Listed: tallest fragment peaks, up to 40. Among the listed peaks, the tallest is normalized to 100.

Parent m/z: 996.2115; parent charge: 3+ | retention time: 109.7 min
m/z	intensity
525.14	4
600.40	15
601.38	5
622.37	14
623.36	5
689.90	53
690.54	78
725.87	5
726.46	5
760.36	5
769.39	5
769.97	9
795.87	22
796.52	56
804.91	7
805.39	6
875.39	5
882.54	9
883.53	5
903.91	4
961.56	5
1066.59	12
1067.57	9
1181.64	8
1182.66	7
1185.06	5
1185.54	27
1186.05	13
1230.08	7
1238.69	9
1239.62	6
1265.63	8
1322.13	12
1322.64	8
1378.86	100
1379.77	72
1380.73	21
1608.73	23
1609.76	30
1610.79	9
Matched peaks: 600.40 y6; 1378.86 y14; 689.90 y14^2+; 903.91 y19^2+; 622.37 b3 +[TMTpro]-FGL; 882.54 b5 +PY; 1066.59 b7 +LA; 1181.64 b8 +D; 1238.69 b9 +G; 1608.73 b13; 804.91 b13^2+; 1265.63 b23^2+; 1322.13 b24^2+ +L; 795.87 b13-H2O^2+; 1185.06 b21-H2O^2+; 601.38 y6 13C; 623.36 b3 13C; 883.53 b5 13C; 1067.57 b7 13C; 1182.66 b8 13C; 1379.77 y14 13C
Peptide: [TMTpro]-FGLPYLADGPDSAPPVDAVTVAALLGR - very likely, 90%
Monoisotopic mass: 2985.6136 Da
Bonds covered: 9 of 26
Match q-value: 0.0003
Protein match: Siderophore synthetase superfamily, group A, Siderophore synthetase large component, acetyltransferase (KY5_5927, A0A291QHM7)
Protein's organism: Streptomyces formicae
Neutral mass: 2985.613 Da

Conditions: The origin of the sample is Streptomyces formicae. Conditions of this sample: material: whole-cell biomass; medium: SFM agar; time: 5 days growth. The proteins underwent trypsin digestion. Measured on Orbitrap Eclipse (CID). Low-resolution MS/MS; allow 0.5 m/z on fragment masses.